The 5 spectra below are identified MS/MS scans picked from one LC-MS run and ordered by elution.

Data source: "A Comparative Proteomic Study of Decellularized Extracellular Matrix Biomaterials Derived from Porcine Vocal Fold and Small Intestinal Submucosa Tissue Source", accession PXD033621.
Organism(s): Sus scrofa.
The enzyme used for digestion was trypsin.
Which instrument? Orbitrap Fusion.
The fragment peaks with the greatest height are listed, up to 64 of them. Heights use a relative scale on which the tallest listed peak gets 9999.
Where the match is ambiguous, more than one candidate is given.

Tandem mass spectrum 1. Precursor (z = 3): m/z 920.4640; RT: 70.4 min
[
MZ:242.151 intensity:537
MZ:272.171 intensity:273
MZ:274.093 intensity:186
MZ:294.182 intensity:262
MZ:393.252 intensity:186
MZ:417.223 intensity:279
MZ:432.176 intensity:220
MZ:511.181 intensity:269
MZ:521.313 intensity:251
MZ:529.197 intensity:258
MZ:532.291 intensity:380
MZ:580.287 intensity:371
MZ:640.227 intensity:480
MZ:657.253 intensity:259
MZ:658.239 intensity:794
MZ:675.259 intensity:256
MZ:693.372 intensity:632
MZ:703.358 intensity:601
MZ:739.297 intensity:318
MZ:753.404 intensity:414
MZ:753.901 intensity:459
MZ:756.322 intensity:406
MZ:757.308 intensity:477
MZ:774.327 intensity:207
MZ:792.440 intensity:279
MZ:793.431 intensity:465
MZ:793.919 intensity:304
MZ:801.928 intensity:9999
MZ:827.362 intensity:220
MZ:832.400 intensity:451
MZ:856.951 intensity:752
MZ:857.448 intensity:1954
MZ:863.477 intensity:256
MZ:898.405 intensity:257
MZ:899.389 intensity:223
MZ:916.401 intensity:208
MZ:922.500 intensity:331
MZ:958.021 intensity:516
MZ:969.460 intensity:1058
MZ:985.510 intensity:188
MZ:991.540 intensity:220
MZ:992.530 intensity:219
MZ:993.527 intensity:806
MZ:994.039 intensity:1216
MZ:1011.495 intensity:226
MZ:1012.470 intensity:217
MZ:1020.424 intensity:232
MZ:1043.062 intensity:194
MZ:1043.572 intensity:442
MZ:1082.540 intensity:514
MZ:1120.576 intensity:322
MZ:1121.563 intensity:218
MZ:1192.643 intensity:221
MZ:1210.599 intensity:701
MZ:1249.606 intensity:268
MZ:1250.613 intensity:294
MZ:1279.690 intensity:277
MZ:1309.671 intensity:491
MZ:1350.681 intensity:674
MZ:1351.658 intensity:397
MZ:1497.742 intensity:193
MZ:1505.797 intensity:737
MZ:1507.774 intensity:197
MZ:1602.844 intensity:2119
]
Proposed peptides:
1. GTGTDNEVAALQPPVVQLHEGNPYPR, very high, 99%
Explained intensity: 77%
Observed mass: 2758.370 Da
Peaks accounted for:
[
MZ:242.151 intensity:537 id:LQ internal
MZ:272.171 intensity:273 id:y2
MZ:274.093 intensity:186 id:?
MZ:294.182 intensity:262 id:PPV internal
MZ:393.252 intensity:186 id:PPVV internal
MZ:417.223 intensity:279 id:?
MZ:432.176 intensity:220 id:b5
MZ:511.181 intensity:269 id:?
MZ:521.313 intensity:251 id:PPVVQ internal
MZ:529.197 intensity:258 id:b6-NH3
MZ:532.291 intensity:380 id:y4
MZ:580.287 intensity:371 id:?
MZ:640.227 intensity:480 id:?
MZ:657.253 intensity:259 id:b7-H2O
MZ:658.239 intensity:794 id:b7-NH3
MZ:675.259 intensity:256 id:b7
MZ:693.372 intensity:632 id:?
MZ:703.358 intensity:601 id:y6
MZ:739.297 intensity:318 id:?
MZ:753.404 intensity:414 id:y13++
MZ:753.901 intensity:459 id:y13++ iso1
MZ:756.322 intensity:406 id:b8-H2O
MZ:757.308 intensity:477 id:b8-NH3
MZ:774.327 intensity:207 id:b8
MZ:792.440 intensity:279 id:?
MZ:793.431 intensity:465 id:?
MZ:793.919 intensity:304 id:?
MZ:801.928 intensity:9999 id:y14++
MZ:827.362 intensity:220 id:b9-H2O
MZ:832.400 intensity:451 id:y7
MZ:856.951 intensity:752 id:y15-H2O++
MZ:857.448 intensity:1954 id:y15-NH3++
MZ:863.477 intensity:256 id:?
MZ:898.405 intensity:257 id:b10-H2O
MZ:899.389 intensity:223 id:b10-NH3
MZ:916.401 intensity:208 id:b10
MZ:922.500 intensity:331 id:y16++
MZ:958.021 intensity:516 id:y17++
MZ:969.460 intensity:1058 id:y8
MZ:985.510 intensity:188 id:?
MZ:991.540 intensity:220 id:?
MZ:992.530 intensity:219 id:?
MZ:993.527 intensity:806 id:y18++
MZ:994.039 intensity:1216 id:?
MZ:1011.495 intensity:226 id:b11-H2O
MZ:1012.470 intensity:217 id:b11-NH3
MZ:1020.424 intensity:232 id:?
MZ:1043.062 intensity:194 id:y19++
MZ:1043.572 intensity:442 id:y19++ iso1
MZ:1082.540 intensity:514 id:y9
MZ:1120.576 intensity:322 id:?
MZ:1121.563 intensity:218 id:?
MZ:1192.643 intensity:221 id:?
MZ:1210.599 intensity:701 id:y10
MZ:1249.606 intensity:268 id:?
MZ:1250.613 intensity:294 id:?
MZ:1279.690 intensity:277 id:?
MZ:1309.671 intensity:491 id:y11
MZ:1350.681 intensity:674 id:?
MZ:1351.658 intensity:397 id:b14
MZ:1497.742 intensity:193 id:?
MZ:1505.797 intensity:737 id:y13
MZ:1507.774 intensity:197 id:?
MZ:1602.844 intensity:2119 id:y14
]

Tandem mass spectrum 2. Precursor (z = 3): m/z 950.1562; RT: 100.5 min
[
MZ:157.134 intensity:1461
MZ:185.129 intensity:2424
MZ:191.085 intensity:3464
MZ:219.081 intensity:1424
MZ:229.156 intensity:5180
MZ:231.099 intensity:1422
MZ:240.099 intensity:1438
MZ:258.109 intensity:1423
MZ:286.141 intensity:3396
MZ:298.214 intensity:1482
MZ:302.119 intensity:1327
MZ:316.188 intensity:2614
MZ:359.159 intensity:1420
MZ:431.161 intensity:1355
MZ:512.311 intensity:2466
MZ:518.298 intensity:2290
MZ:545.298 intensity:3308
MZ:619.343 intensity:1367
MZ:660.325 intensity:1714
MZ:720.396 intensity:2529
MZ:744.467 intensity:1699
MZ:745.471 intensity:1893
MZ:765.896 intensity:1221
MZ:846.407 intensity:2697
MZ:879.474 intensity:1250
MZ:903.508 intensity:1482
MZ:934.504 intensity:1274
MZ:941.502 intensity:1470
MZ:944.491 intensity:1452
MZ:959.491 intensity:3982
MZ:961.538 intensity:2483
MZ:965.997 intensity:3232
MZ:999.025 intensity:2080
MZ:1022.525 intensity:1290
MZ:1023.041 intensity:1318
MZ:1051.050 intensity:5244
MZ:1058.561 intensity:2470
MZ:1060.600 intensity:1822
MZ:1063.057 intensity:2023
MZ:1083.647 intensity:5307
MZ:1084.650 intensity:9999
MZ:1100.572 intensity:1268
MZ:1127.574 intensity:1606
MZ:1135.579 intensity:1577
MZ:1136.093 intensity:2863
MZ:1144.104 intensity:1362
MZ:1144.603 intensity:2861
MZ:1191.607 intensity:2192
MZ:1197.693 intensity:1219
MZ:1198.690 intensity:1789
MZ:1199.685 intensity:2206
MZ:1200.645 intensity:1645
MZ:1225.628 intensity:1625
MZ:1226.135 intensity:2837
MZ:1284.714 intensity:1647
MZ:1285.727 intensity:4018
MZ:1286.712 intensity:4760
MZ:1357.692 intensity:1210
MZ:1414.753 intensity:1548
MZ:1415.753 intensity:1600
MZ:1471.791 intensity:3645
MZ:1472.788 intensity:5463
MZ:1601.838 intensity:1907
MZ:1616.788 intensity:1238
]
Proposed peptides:
1. GIDIYSVGIGDVDDQQLVQITGTADKK, high, 90%
Explained intensity: 26%
Observed mass: 2847.447 Da
Peaks accounted for:
[
MZ:157.134 intensity:1461 id:?
MZ:185.129 intensity:2424 id:?
MZ:191.085 intensity:3464 id:?
MZ:219.081 intensity:1424 id:?
MZ:229.156 intensity:5180 id:?
MZ:231.099 intensity:1422 id:?
MZ:240.099 intensity:1438 id:?
MZ:258.109 intensity:1423 id:?
MZ:286.141 intensity:3396 id:b3
MZ:298.214 intensity:1482 id:?
MZ:302.119 intensity:1327 id:?
MZ:316.188 intensity:2614 id:?
MZ:359.159 intensity:1420 id:?
MZ:431.161 intensity:1355 id:?
MZ:512.311 intensity:2466 id:?
MZ:518.298 intensity:2290 id:?
MZ:545.298 intensity:3308 id:y5-NH3
MZ:619.343 intensity:1367 id:y6
MZ:660.325 intensity:1714 id:?
MZ:720.396 intensity:2529 id:y7
MZ:744.467 intensity:1699 id:?
MZ:745.471 intensity:1893 id:?
MZ:765.896 intensity:1221 id:?
MZ:846.407 intensity:2697 id:?
MZ:879.474 intensity:1250 id:?
MZ:903.508 intensity:1482 id:?
MZ:934.504 intensity:1274 id:?
MZ:941.502 intensity:1470 id:?
MZ:944.491 intensity:1452 id:prec-NH3+++
MZ:959.491 intensity:3982 id:?
MZ:961.538 intensity:2483 id:y9
MZ:965.997 intensity:3232 id:y18++
MZ:999.025 intensity:2080 id:?
MZ:1022.525 intensity:1290 id:y19++
MZ:1023.041 intensity:1318 id:?
MZ:1051.050 intensity:5244 id:y20++
MZ:1058.561 intensity:2470 id:?
MZ:1060.600 intensity:1822 id:y10
MZ:1063.057 intensity:2023 id:?
MZ:1083.647 intensity:5307 id:?
MZ:1084.650 intensity:9999 id:?
MZ:1100.572 intensity:1268 id:y21++
MZ:1127.574 intensity:1606 id:?
MZ:1135.579 intensity:1577 id:y22-NH3++
MZ:1136.093 intensity:2863 id:?
MZ:1144.104 intensity:1362 id:y22++
MZ:1144.603 intensity:2861 id:y22++ iso1
MZ:1191.607 intensity:2192 id:?
MZ:1197.693 intensity:1219 id:?
MZ:1198.690 intensity:1789 id:?
MZ:1199.685 intensity:2206 id:?
MZ:1200.645 intensity:1645 id:?
MZ:1225.628 intensity:1625 id:y23++
MZ:1226.135 intensity:2837 id:y23++ iso1
MZ:1284.714 intensity:1647 id:y12-NH3
MZ:1285.727 intensity:4018 id:?
MZ:1286.712 intensity:4760 id:?
MZ:1357.692 intensity:1210 id:?
MZ:1414.753 intensity:1548 id:?
MZ:1415.753 intensity:1600 id:?
MZ:1471.791 intensity:3645 id:?
MZ:1472.788 intensity:5463 id:?
MZ:1601.838 intensity:1907 id:?
MZ:1616.788 intensity:1238 id:?
]

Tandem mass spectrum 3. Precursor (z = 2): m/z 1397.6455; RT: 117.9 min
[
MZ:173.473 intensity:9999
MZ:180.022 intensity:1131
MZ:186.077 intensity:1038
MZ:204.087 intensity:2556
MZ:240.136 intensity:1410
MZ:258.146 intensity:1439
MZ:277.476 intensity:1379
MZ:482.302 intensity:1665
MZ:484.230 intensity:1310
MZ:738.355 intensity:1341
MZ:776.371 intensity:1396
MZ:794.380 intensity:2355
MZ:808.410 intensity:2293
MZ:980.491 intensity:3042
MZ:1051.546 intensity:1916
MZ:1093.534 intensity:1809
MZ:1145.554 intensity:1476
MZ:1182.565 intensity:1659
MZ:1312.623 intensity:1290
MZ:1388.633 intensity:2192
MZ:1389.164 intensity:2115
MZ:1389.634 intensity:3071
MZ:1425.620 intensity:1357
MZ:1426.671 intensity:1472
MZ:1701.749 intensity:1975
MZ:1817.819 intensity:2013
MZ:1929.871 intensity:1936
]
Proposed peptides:
1. EKLC[Carboxymethyl]YVALDFENEMATAASSSSLEK, high, 90%
Explained intensity: 41%
Observed mass: 2793.276 Da
Peaks accounted for:
[
MZ:173.473 intensity:9999 id:?
MZ:180.022 intensity:1131 id:?
MZ:186.077 intensity:1038 id:?
MZ:204.087 intensity:2556 id:?
MZ:240.136 intensity:1410 id:b2-H2O
MZ:258.146 intensity:1439 id:b2
MZ:277.476 intensity:1379 id:?
MZ:482.302 intensity:1665 id:?
MZ:484.230 intensity:1310 id:?
MZ:738.355 intensity:1341 id:?
MZ:776.371 intensity:1396 id:b6-H2O
MZ:794.380 intensity:2355 id:b6
MZ:808.410 intensity:2293 id:y8
MZ:980.491 intensity:3042 id:y10
MZ:1051.546 intensity:1916 id:y11
MZ:1093.534 intensity:1809 id:b9
MZ:1145.554 intensity:1476 id:?
MZ:1182.565 intensity:1659 id:y12
MZ:1312.623 intensity:1290 id:?
MZ:1388.633 intensity:2192 id:prec-H2O++
MZ:1389.164 intensity:2115 id:?
MZ:1389.634 intensity:3071 id:?
MZ:1425.620 intensity:1357 id:?
MZ:1426.671 intensity:1472 id:?
MZ:1701.749 intensity:1975 id:y16
MZ:1817.819 intensity:2013 id:?
MZ:1929.871 intensity:1936 id:y18
]

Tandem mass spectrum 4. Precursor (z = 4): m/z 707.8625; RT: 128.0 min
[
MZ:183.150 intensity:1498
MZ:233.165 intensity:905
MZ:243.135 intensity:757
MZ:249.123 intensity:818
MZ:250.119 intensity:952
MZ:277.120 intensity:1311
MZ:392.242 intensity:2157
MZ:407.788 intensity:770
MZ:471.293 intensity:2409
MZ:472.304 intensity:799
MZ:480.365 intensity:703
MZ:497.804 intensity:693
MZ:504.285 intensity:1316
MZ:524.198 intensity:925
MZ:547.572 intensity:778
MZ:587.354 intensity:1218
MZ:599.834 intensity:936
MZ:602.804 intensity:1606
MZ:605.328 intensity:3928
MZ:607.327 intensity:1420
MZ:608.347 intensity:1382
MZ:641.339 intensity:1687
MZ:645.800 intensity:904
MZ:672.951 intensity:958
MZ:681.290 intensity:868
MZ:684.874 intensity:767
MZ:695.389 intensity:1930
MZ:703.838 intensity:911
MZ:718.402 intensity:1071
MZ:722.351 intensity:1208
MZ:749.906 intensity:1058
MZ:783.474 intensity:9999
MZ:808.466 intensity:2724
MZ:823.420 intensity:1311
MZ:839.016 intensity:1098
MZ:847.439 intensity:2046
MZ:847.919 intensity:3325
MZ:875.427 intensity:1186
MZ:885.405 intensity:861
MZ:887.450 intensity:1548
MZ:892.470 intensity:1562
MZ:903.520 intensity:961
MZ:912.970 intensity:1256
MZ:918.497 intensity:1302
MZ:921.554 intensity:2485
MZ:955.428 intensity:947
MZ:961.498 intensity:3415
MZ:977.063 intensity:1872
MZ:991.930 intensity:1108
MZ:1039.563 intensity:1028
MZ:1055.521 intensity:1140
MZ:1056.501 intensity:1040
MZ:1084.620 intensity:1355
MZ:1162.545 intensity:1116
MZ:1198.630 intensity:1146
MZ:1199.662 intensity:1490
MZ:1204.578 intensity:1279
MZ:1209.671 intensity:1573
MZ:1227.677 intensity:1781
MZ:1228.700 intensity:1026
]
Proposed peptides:
1. GIENVHLEYFEEAVNYLLSHPQVK, high, 90%
Explained intensity: 23%
Observed mass: 2827.421 Da
Peaks accounted for:
[
MZ:183.150 intensity:1498 id:?
MZ:233.165 intensity:905 id:?
MZ:243.135 intensity:757 id:?
MZ:249.123 intensity:818 id:?
MZ:250.119 intensity:952 id:?
MZ:277.120 intensity:1311 id:?
MZ:392.242 intensity:2157 id:?
MZ:407.788 intensity:770 id:?
MZ:471.293 intensity:2409 id:y4
MZ:472.304 intensity:799 id:?
MZ:480.365 intensity:703 id:?
MZ:497.804 intensity:693 id:?
MZ:504.285 intensity:1316 id:NYLL internal
MZ:524.198 intensity:925 id:?
MZ:547.572 intensity:778 id:?
MZ:587.354 intensity:1218 id:?
MZ:599.834 intensity:936 id:y10++
MZ:602.804 intensity:1606 id:?
MZ:605.328 intensity:3928 id:?
MZ:607.327 intensity:1420 id:?
MZ:608.347 intensity:1382 id:y5
MZ:641.339 intensity:1687 id:?
MZ:645.800 intensity:904 id:?
MZ:672.951 intensity:958 id:?
MZ:681.290 intensity:868 id:?
MZ:684.874 intensity:767 id:y12++
MZ:695.389 intensity:1930 id:y6
MZ:703.838 intensity:911 id:?
MZ:718.402 intensity:1071 id:?
MZ:722.351 intensity:1208 id:?
MZ:749.906 intensity:1058 id:?
MZ:783.474 intensity:9999 id:?
MZ:808.466 intensity:2724 id:y7
MZ:823.420 intensity:1311 id:?
MZ:839.016 intensity:1098 id:?
MZ:847.439 intensity:2046 id:?
MZ:847.919 intensity:3325 id:?
MZ:875.427 intensity:1186 id:b8-NH3
MZ:885.405 intensity:861 id:?
MZ:887.450 intensity:1548 id:y15++
MZ:892.470 intensity:1562 id:b8
MZ:903.520 intensity:961 id:?
MZ:912.970 intensity:1256 id:?
MZ:918.497 intensity:1302 id:?
MZ:921.554 intensity:2485 id:y8
MZ:955.428 intensity:947 id:?
MZ:961.498 intensity:3415 id:?
MZ:977.063 intensity:1872 id:?
MZ:991.930 intensity:1108 id:?
MZ:1039.563 intensity:1028 id:?
MZ:1055.521 intensity:1140 id:b9
MZ:1056.501 intensity:1040 id:?
MZ:1084.620 intensity:1355 id:y9
MZ:1162.545 intensity:1116 id:?
MZ:1198.630 intensity:1146 id:?
MZ:1199.662 intensity:1490 id:?
MZ:1204.578 intensity:1279 id:?
MZ:1209.671 intensity:1573 id:?
MZ:1227.677 intensity:1781 id:?
MZ:1228.700 intensity:1026 id:?
]

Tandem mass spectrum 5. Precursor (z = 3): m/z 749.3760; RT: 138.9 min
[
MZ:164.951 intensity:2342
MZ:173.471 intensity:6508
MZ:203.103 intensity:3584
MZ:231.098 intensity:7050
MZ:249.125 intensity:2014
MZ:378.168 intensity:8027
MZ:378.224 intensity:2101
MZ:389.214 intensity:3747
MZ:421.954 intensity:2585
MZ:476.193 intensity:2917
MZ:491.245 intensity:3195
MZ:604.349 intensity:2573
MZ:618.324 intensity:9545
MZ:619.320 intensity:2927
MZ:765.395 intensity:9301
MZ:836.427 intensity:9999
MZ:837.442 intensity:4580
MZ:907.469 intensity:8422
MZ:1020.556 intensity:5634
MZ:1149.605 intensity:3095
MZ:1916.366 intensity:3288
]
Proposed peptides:
1. TEFLIFMNTELAAFTQNQK, very high, 99%
Explained intensity: 74%
Organism: Sus scrofa
Observed mass: 2245.106 Da
Peaks accounted for:
[
MZ:164.951 intensity:2342 id:?
MZ:173.471 intensity:6508 id:?
MZ:203.103 intensity:3584 id:a2
MZ:231.098 intensity:7050 id:b2
MZ:249.125 intensity:2014 id:FT internal
MZ:378.168 intensity:8027 id:b3
MZ:378.224 intensity:2101 id:?
MZ:389.214 intensity:3747 id:y3
MZ:421.954 intensity:2585 id:?
MZ:476.193 intensity:2917 id:?
MZ:491.245 intensity:3195 id:b4
MZ:604.349 intensity:2573 id:b5
MZ:618.324 intensity:9545 id:y5
MZ:619.320 intensity:2927 id:?
MZ:765.395 intensity:9301 id:y6
MZ:836.427 intensity:9999 id:y7
MZ:837.442 intensity:4580 id:?
MZ:907.469 intensity:8422 id:y8
MZ:1020.556 intensity:5634 id:y9
MZ:1149.605 intensity:3095 id:y10
MZ:1916.366 intensity:3288 id:?
]